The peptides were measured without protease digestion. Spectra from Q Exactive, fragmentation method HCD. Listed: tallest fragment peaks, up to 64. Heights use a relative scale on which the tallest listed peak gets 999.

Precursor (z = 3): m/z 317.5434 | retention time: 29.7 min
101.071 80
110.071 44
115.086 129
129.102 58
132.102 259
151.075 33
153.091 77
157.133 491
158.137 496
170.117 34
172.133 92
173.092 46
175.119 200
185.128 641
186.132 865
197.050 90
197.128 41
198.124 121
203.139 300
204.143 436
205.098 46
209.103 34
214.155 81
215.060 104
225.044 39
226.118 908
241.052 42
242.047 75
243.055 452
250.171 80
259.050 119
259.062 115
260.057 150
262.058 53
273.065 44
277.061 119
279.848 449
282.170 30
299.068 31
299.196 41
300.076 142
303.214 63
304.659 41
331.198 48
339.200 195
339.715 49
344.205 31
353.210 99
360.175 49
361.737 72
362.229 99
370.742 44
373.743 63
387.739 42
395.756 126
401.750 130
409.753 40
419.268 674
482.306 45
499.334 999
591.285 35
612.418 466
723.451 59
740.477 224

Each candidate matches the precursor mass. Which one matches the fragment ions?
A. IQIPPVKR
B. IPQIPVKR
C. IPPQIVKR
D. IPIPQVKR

Choose B, IPQIPVKR. Match counts for b and y ions: 5 for A, 9 for B, 5 for C and 5 for D.

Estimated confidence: very strong
Ions assigned: y4 at 499.334, y7++ at 419.268, y5 at 612.418, y7+++ at 279.848, y6 at 740.477, y1 at 175.119, b3 at 339.200, y6-NH3++ at 362.229, imm(Q) at 101.071, y4++ at 250.171, y2 at 303.214, y6-NH3 at 723.451, y4-NH3 at 482.306, y6++ at 370.742